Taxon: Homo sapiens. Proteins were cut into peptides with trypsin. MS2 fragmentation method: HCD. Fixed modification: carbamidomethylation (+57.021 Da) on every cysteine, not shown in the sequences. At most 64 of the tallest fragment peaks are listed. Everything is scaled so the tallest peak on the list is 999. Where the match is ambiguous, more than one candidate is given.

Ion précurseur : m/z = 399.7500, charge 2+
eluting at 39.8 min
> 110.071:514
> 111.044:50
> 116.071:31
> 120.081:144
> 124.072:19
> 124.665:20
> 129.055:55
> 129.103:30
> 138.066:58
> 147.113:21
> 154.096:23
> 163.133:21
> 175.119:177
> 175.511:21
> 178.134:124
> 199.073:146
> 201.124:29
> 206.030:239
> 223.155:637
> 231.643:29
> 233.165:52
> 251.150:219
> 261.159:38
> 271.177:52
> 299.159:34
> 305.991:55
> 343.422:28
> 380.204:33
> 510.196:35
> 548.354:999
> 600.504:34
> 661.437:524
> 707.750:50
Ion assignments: y1+ = 175.12, y4+ = 548.35, y5+ = 661.44, b2+ = 251.15, y2-NH3+ = 271.18, b3-H2O+ = 380.20, a2+ = 223.16, int IF-CO = 233.17, int IF = 261.16, H immonium = 110.07, F immonium = 120.08
Sequences that fit:
#1 HIFLIR [80%]